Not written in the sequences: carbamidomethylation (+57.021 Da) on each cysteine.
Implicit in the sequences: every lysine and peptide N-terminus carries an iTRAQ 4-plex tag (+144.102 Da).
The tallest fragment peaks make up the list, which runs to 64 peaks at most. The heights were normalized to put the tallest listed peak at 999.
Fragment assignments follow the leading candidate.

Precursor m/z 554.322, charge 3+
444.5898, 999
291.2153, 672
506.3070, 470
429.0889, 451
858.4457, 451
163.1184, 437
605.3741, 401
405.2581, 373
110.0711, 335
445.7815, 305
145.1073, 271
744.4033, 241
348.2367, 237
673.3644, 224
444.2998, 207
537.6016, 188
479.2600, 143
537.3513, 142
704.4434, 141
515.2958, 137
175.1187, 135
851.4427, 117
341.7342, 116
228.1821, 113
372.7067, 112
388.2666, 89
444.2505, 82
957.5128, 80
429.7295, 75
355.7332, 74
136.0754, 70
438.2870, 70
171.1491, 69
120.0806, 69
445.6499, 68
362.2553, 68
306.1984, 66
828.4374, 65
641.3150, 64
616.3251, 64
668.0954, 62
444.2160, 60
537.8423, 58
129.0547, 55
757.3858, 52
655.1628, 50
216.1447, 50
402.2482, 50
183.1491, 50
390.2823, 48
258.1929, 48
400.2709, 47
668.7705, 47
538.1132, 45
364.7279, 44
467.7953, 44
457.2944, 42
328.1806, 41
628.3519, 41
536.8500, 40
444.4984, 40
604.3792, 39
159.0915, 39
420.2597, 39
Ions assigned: 291.2153: y1 +K | 348.2367: y2 +G | 405.2581: y3 +G | 506.3070: y4 +T | 605.3741: y5 +V | 704.4434: y6 +V | 216.1447: b1 +A | 400.2709: b3 +IA | 515.2958: b4 +D | 673.3644: b6 +TG | 744.4033: b7 +A | 858.4457: b8 +N | 957.5128: b9 +V | 145.1073: intact tag
ID: AIADTGANVVVTGGK - very strong, 99%
Modifications: only the fixed ones | Formula: C66[13C]6H125N19[15N]2O23 | Monoisotopic mass: 1659.9399 Da | Explained intensity: 39% | Bond coverage: 12 of 14 | Protein: T-complex protein 1 subunit theta (CCT8, P50990) | Taxon: Homo sapiens | Measured neutral mass: 1659.944 Da

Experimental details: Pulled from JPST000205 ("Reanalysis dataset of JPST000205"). The sample analysed here came from Homo sapiens. iTRAQ 4-plex labelled peptides from HCT116 clones, SCX fractionation, reversed-phase LC-MS/MS on LTQ Orbitrap Velos with HCD (and CID) fragmentation. The sample: strain: HCT116; material: cells; health: colorectal cancer; itraq mix: metastatic clone (116, 117) vs non-metastatic parent clone (114, 115). Peptides were produced with trypsin as the protease. The spectra were recorded on LTQ Orbitrap Velos.